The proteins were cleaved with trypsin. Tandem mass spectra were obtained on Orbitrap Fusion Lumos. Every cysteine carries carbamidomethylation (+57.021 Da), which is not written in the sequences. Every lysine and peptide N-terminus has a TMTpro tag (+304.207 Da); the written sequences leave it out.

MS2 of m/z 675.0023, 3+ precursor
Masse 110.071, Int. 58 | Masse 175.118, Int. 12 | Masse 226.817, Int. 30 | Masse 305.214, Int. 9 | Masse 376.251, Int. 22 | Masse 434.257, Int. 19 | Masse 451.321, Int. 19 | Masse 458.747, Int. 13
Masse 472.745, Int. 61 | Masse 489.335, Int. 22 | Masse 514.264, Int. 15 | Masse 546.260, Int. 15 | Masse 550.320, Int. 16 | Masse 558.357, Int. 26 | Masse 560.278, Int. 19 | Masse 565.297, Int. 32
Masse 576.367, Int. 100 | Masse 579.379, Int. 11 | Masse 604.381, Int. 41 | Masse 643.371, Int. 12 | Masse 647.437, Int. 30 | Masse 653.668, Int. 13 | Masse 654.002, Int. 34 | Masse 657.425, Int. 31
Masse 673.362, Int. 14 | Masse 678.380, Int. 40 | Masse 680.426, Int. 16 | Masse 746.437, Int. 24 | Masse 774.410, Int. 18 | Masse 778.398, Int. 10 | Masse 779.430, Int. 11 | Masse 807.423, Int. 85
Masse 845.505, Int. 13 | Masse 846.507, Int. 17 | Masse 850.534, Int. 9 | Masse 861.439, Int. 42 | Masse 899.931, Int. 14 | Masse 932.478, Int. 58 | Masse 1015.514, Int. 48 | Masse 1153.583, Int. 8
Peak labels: 175.118 [y1], 560.278 [y5], 673.362 [y6], 774.410 [y7], 861.439 [y8], 932.478 [y9], 434.257 [b1], 565.297 [b2], 678.380 [b3], 807.423 [b4], 472.745 [b5++], 546.260 [b6++], 1015.514 [y10-CH4SO], 779.430 [a4], 653.668 [precursor-CH4SO+++], 110.071 [immonium H], 305.214 [cleaved tag]
Peptide call: EMLEHM(ox)ASTLAQGER
Est. probability: 99%
Lower-ranked matches: -
Molecular formula: C77[13C]7H140N22[15N]2O29S2 | Calculated mass: 2021.9835 Da | Error: +0.8 ppm | Backbone bonds with an ion: 11 of 14 | Precursor neutral mass: 2021.985 Da | Residues the ladder does not order: A11-E14
Probably mixed in: SGTPVVQQAGLTQK (3+, m/z 674.73): 451.321 [y1], 579.379 [y2], 680.426 [y3], 746.437 [b5], 845.505 [b6], 850.534 [y5]